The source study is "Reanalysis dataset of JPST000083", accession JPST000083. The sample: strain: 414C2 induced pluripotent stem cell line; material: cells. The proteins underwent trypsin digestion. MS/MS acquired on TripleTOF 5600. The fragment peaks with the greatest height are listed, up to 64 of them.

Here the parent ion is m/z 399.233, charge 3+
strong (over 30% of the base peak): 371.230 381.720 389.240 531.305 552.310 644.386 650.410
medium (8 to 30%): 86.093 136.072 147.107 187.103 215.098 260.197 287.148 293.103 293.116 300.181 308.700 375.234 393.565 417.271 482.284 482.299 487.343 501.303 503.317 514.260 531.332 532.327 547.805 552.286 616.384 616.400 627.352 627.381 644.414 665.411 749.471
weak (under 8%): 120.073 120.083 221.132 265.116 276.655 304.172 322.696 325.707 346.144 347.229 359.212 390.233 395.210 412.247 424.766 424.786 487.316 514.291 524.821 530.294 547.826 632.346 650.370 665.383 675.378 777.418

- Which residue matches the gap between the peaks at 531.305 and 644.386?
  The gap is 113.081, which matches leucine or isoleucine (L/I), residue mass 113.084.

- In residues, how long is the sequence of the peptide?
  Peptide length = 9 residues.

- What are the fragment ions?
  260.197 -> y2, 389.240 -> y3, 552.310 -> y4, 276.655 -> y4^2, 665.383 -> y5, 524.821 -> y8^2, 304.172 -> b2, 531.305 -> b4, 644.386 -> b5, 322.696 -> b5^2, 371.230 -> y3-18, 287.148 -> b2-17, 627.352 -> b5-17, 393.565 -> p-17^3, 120.083 -> imm(F)

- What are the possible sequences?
  FRLNLYELK - 99%